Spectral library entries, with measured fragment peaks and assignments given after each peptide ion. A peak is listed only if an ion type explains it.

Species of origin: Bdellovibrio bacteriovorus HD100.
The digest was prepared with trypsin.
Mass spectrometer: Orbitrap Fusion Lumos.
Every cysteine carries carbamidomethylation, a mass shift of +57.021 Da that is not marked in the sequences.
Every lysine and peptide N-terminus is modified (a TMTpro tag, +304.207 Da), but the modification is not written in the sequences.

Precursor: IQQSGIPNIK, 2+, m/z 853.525
[305.214,14] intact tag
[390.303,18] a1
[418.298,27] b1
[451.320,34] y1
[546.354,12] b2
[564.403,11] y2
[674.416,9] b3
[761.446,9] b4
[775.499,100] y4
[818.469,41] b5
[903.554,22] a6
[931.552,47] b6
[1032.635,10] y7
[1142.645,10] b8
[1255.731,6] b9
Match confidence: 0.99

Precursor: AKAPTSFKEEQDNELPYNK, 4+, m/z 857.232
[305.214,10] intact tag
[376.251,7] b1
[404.780,6] b2++
[413.242,23] y4++
[440.299,14] b3++
[451.320,20] y1
[565.363,36] y2
[668.067,5] b10+++
[668.401,7] b10+++ isotope
[728.427,19] y3
[749.093,11] b12+++
[787.108,12] b13+++
[787.442,23] b13+++ isotope
[825.478,100] y4
[830.121,36] b14+++
[830.455,83] b14+++ isotope
[938.565,7] y5
[1181.654,5] y7
[1244.679,7] b14++
[1245.178,18] b14++ isotope
Match confidence: 0.99

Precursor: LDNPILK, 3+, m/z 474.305
[305.213,4] intact tag
[390.303,1] a1
[418.298,8] b1
[451.319,24] y1
[533.324,22] b2
[564.403,52] y2
[619.372,8] a3
[629.355,1] b3-H2O
[630.339,2] b3-NH3
[647.367,100] b3
[677.487,3] y3
Match confidence: 0.99

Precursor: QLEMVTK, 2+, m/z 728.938
[305.214,43] intact tag
[405.278,16] a1
[433.272,73] b1
[451.320,100] y1
[546.356,32] b2
[552.366,64] y2
[651.434,30] y3
[675.398,73] b3
[719.927,24] precursor-H2O++
[720.421,25] precursor-NH3++
[782.475,42] y4
[806.439,70] b4
[905.506,65] b5
[911.517,29] y5
[1006.546,55] b6
[1024.602,38] y6
Match confidence: 0.99

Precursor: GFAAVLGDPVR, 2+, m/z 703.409
[305.213,10] intact tag
[354.212,7] y3-NH3
[362.235,11] b1
[371.239,100] y3
[509.301,4] b2
[580.337,7] b3
[651.375,12] b4
[750.444,14] b5
[863.526,5] b6
[1035.579,24] b8
[1044.580,4] y10
Match confidence: 0.99

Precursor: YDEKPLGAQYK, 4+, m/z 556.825
[245.077,5] int. DE
[268.166,5] int. PLG
[305.214,22] intact tag
[451.319,68] y1
[572.828,100] b4++
[583.305,15] b2
[614.383,25] y2
[677.898,11] b6++
[706.409,15] b7++
[712.344,8] b3
[725.416,10] y3-NH3
[741.922,10] b8++
[742.437,8] y3
Match confidence: 0.99